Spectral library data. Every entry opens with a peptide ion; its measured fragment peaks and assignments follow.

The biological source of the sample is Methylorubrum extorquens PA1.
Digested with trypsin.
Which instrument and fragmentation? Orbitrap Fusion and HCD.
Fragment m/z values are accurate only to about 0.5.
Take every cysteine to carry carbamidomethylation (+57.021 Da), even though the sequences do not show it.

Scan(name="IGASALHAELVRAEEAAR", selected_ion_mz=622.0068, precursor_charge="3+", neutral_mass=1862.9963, peaks={
    120.17: 14,
    129.18: 26,
    143.21: (22, "a2"),
    157.08: (15, "y1-H2O"),
    171.28: (9, "b2"),
    175.22: (14, "y1"),
    183.21: 8,
    199.05: 10,
    225.97: 11,
    236.81: 10,
    258.04: 9,
    262.04: 8,
    311.16: (8, "b4-H2O"),
    342.09: 8,
    361.25: (14, "b8++"),
    365.31: 11,
    383.28: 10,
    425.35: 9,
    426.30: 11,
    472.21: 32,
    473.29: 20,
    474.26: 16,
    482.47: (9, "b10++"),
    527.30: 8,
    541.22: 9,
    570.43: 7,
    571.53: 16,
    575.52: (8, "y5"),
    588.44: 17,
    590.63: 7,
    614.14: 9,
    616.34: (9, "p-H2O+++"),
    618.38: 22,
    632.43: (9, "b7-H2O"),
    633.32: 9,
    637.21: 9,
    669.46: 12,
    676.16: 13,
    678.30: 8,
    681.05: 7,
    687.39: 12,
    698.26: 8,
    717.29: 14,
    729.31: 26,
    735.06: 8,
    755.42: 37,
    765.53: (8, "b15-H2O++"),
    776.54: 8,
    790.23: 12,
    791.08: 10,
    802.89: (8, "y15-H2O++"),
    804.45: 16,
    817.17: 10,
    819.08: 13,
    819.98: 13,
    847.84: (100, "y16++"),
    848.66: 38,
    856.53: 9,
    875.49: (37, "y17++"),
    878.62: 18,
    879.46: 8,
    928.24: 11,
    932.45: 9,
    1178.83: 12
})
Match probability: 95%

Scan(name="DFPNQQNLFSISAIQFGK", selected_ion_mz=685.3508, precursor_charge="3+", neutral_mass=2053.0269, peaks={
    120.14: (91, "F immonium"),
    173.13: 23,
    235.11: (72, "a2"),
    263.13: (21, "b2"),
    272.09: 25,
    285.06: 18,
    332.35: (16, "y6++ or a3"),
    340.66: 26,
    351.29: (38, "y3"),
    356.14: 17,
    365.02: 17,
    389.24: 17,
    415.04: 18,
    456.77: 26,
    461.62: 38,
    465.32: 41,
    473.21: 20,
    479.22: (17, "y4"),
    485.55: 22,
    487.28: 18,
    556.70: 31,
    565.73: 19,
    572.66: 26,
    577.48: 19,
    579.07: 24,
    582.29: 24,
    584.80: 17,
    592.23: (46, "y5"),
    595.47: 20,
    600.54: 28,
    605.39: 20,
    608.16: 20,
    632.42: 22,
    640.80: 20,
    641.67: 58,
    644.22: 18,
    647.73: 18,
    663.31: (48, "y6"),
    664.33: (22, "y6 M+1"),
    665.61: 40,
    672.34: 19,
    676.56: 30,
    678.35: 19,
    679.78: 19,
    695.42: 19,
    715.23: 34,
    716.23: 19,
    737.52: 18,
    747.33: 16,
    750.47: (100, "y7"),
    751.51: (24, "y7 M+1"),
    758.23: 24,
    797.53: 20,
    802.87: 17,
    834.56: 20,
    839.10: 23,
    844.39: (16, "b7"),
    863.51: (19, "y8"),
    894.35: 21,
    913.05: 19,
    950.55: (55, "y9"),
    957.40: (19, "b8"),
    967.69: 18,
    1081.71: 19
})
Match probability: 99%

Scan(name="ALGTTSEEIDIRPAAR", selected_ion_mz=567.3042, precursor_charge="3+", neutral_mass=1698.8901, peaks={
    129.18: 9,
    136.23: 10,
    157.05: (34, "a2 or y1-H2O"),
    175.23: (4, "y1"),
    185.16: (13, "b2"),
    199.21: 4,
    203.05: 9,
    207.22: 9,
    208.23: 5,
    226.21: 4,
    227.12: 5,
    231.09: 9,
    242.12: (6, "b3"),
    244.12: 20,
    245.13: 8,
    342.33: (42, "y6++"),
    356.49: 4,
    414.20: (9, "y4"),
    449.03: 3,
    449.92: 12,
    452.22: 4,
    456.24: 4,
    474.97: 8,
    485.03: 11,
    493.32: 5,
    494.42: 8,
    500.11: 6,
    521.28: 4,
    531.68: 4,
    537.61: 4,
    545.09: 4,
    547.15: 6,
    555.39: 6,
    585.27: 5,
    593.44: 5,
    594.47: 7,
    619.76: 4,
    622.38: 6,
    623.38: 6,
    629.09: (24, "y11++"),
    658.58: 5,
    659.50: 4,
    679.49: (28, "y12++"),
    680.44: 5,
    683.52: (13, "y6"),
    684.66: (6, "y6 M+1"),
    685.52: 5,
    711.56: 4,
    719.37: (10, "b14-NH3++ or b14-H2O++"),
    720.41: 6,
    729.88: (10, "y13++"),
    730.63: 4,
    749.50: (16, "y14-H2O++"),
    751.45: 7,
    755.45: 7,
    758.64: (100, "y14++"),
    759.82: 5,
    833.40: 5,
    889.54: 12,
    890.54: 8,
    897.63: 6,
    898.56: 10,
    899.60: 3,
    969.54: 6
})
Match probability: 99%

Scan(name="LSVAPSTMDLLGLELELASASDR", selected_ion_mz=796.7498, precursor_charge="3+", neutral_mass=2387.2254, peaks={
    175.08: (24, "y1"),
    243.23: 25,
    282.09: (24, "b3-H2O"),
    300.22: (23, "b3"),
    327.17: 23,
    332.08: 24,
    355.00: 19,
    371.14: (44, "b4"),
    377.08: (35, "y3"),
    448.16: (38, "y4"),
    451.28: 20,
    496.67: 21,
    508.40: 25,
    515.68: 26,
    524.44: 20,
    529.08: 26,
    530.35: 20,
    535.33: (74, "y5"),
    536.36: (24, "y5 M+1"),
    542.52: 31,
    546.04: (35, "y10++"),
    562.96: 30,
    568.63: 31,
    582.21: 31,
    592.05: 29,
    596.39: 36,
    606.34: (100, "y6"),
    624.57: 21,
    633.97: 22,
    639.36: 21,
    644.45: 19,
    658.84: 28,
    669.36: 29,
    673.25: 31,
    675.40: 28,
    676.48: 40,
    688.47: 19,
    692.94: 23,
    714.68: (65, "b14++"),
    719.51: (49, "y7"),
    734.63: 45,
    742.18: 19,
    758.39: 25,
    769.38: (22, "b8-H2O"),
    771.64: 38,
    786.13: 19,
    788.64: 42,
    792.83: 76,
    794.14: 60,
    807.50: 20,
    826.55: (20, "b16-H2O++"),
    830.40: (26, "y8-H2O"),
    848.60: (46, "y8"),
    849.52: (28, "y8 M+1"),
    871.14: 23,
    886.53: 33,
    917.95: (20, "y17++"),
    961.43: (39, "y9"),
    962.87: 22,
    986.49: 21,
    997.49: (23, "b10-H2O or b20-H2O++"),
    1043.58: 19,
    1091.69: 19,
    1185.78: (23, "b12")
})
Match probability: 99%

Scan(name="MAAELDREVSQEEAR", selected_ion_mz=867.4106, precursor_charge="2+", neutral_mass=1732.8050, peaks={
    175.13: (19, "y1 or a2"),
    246.17: (47, "y2 or a3"),
    246.99: 11,
    365.21: 14,
    375.32: (12, "y3"),
    448.34: 10,
    461.16: 12,
    497.42: 9,
    499.82: 17,
    522.66: 9,
    543.61: 9,
    552.26: (100, "y9++"),
    552.92: 12,
    555.08: 9,
    567.43: 14,
    578.29: 15,
    585.67: 9,
    594.71: 9,
    597.27: 13,
    605.40: 9,
    617.24: 11,
    618.63: 16,
    623.84: 9,
    635.86: 11,
    640.55: 10,
    645.58: 13,
    648.61: 17,
    649.45: 11,
    658.78: 9,
    667.12: 23,
    693.91: 17,
    713.79: 11,
    732.13: 9,
    735.69: 22,
    736.57: 13,
    739.58: 13,
    740.39: 10,
    743.78: 14,
    763.19: 9,
    769.58: 13,
    770.23: 9,
    774.73: 16,
    818.58: (16, "y7"),
    831.33: 12,
    840.64: 12,
    857.45: 13,
    858.65: (54, "p-H2O++"),
    859.80: 17,
    894.14: 29,
    895.06: 12,
    914.89: 14,
    929.67: 15,
    947.55: (13, "y8"),
    998.43: (16, "b9-NH3"),
    1068.58: 42,
    1069.27: 19,
    1092.23: 19,
    1118.25: 21,
    1230.72: (9, "b11"),
    1314.66: (11, "y11-NH3"),
    1359.79: (13, "b12"),
    1488.72: (27, "b13"),
    1490.14: 9,
    1559.81: (13, "b14")
})
Match probability: 99%